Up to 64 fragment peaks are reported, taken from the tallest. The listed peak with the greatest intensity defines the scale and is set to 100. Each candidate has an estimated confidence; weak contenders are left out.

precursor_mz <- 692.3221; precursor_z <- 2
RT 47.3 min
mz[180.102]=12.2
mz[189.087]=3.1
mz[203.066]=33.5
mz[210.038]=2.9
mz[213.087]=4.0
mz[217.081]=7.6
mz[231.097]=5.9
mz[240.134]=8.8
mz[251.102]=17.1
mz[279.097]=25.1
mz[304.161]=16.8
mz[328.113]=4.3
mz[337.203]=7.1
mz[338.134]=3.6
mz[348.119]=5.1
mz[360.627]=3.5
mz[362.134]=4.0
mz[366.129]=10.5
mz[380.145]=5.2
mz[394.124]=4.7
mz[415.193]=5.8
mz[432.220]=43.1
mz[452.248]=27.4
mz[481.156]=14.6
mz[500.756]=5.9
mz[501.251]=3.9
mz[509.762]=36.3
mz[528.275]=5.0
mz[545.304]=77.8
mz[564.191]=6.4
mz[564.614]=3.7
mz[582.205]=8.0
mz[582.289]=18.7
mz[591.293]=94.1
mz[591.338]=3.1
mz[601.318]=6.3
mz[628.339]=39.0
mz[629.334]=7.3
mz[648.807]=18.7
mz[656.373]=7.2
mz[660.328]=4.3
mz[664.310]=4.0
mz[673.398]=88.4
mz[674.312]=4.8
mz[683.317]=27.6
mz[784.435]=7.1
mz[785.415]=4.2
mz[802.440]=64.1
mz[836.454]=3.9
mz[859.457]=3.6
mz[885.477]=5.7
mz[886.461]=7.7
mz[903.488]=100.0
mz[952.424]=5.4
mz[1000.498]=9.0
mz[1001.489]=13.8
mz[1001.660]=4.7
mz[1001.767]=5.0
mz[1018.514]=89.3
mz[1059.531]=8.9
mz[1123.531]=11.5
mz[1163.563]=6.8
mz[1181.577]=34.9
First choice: SDYDTEKLQER - 99%
Molecular formula: C57H90N16O24 | Calculated mass: 1382.6314 Da | Bonds covered: 9 of 10 | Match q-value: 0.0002 | Termini: one end was not made by the enzyme | Order taken from the database: E10-R11
Annotation:
y2: 304.161
y3: 432.220
y4: 545.304
y5: 673.398
y5²⁺: 337.203
y6: 802.440
y7: 903.488
y7²⁺: 452.248
y8: 1018.514
y8²⁺: 509.762
y9: 1181.577
y9²⁺: 591.293
y10²⁺: 648.807
b2: 203.066
b3: 366.129
b4: 481.156
b5: 582.205
b8: 952.424
y3-NH3: 415.193
y4-NH3: 528.275
y5-NH3: 656.373
y6-H2O: 784.435
y6-NH3: 785.415
y7-H2O: 885.477
y7-NH3: 886.461
y8-H2O: 1000.498
y8-NH3: 1001.489
y8-H2O²⁺: 500.756
y8-NH3²⁺: 501.251
y9-H2O: 1163.563
y9-H2O²⁺: 582.289
b3-H2O: 348.119
b5-H2O: 564.191
a3: 338.134
p-H2O²⁺: 683.317
internal-DT-CO: 189.087
internal-TE-H2O: 213.087
internal-DT: 217.081
internal-TE: 231.097
internal-DY-CO: 251.102
internal-DY: 279.097
internal-YDT-H2O: 362.134
internal-YDT: 380.145
internal-DYD: 394.124

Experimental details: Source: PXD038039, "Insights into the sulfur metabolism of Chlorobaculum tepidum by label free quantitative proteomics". Organism: Chlorobaculum tepidum TLS. The sample: material: whole cell lysate; time: 40 hours post incubation. The peptides come from proteins digested with trypsin. Fragmentation used: HCD.